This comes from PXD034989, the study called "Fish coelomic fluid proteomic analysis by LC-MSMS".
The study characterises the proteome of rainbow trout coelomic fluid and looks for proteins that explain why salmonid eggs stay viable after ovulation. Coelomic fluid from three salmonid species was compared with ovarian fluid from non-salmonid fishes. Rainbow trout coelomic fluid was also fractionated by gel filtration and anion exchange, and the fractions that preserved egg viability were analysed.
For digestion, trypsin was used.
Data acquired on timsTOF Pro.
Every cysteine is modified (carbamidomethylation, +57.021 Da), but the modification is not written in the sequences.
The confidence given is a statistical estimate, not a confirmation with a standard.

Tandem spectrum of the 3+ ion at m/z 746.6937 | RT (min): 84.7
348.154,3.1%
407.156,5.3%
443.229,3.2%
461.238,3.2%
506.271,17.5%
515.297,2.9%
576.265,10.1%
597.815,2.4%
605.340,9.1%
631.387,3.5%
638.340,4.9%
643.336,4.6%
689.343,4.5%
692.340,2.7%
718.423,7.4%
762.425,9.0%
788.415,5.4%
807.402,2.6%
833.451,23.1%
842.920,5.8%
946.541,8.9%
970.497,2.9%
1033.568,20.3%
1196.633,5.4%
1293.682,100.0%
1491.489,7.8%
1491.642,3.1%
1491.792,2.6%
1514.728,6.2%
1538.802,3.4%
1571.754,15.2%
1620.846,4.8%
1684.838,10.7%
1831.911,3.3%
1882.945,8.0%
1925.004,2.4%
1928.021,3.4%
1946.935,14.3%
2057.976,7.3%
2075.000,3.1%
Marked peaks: b3 (407.156), y5 (631.387), y6 (762.425), y14^2+ (842.920), y8 (946.541), y12 (1514.728), y13 (1571.754), y14-64 (1620.846), y14 (1684.838), y15 (1831.911), y16-64 (1882.945), y16 (1946.935), y17-17 (2057.976), y17 (2075.000)
Ranked matches:
1) YQDFLGEEYM[Oxidation]IAMQSLRK, probability 0.99
Calculated monoisotopic mass: 2237.0497 Da
Error: +4.3 ppm
Explained intensity: 29%
Backbone bonds with an ion: 9 of 17
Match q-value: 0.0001
Precursor neutral mass: 2237.059 Da
Order taken from the database: E7-M10, I11-A12, Q14-K18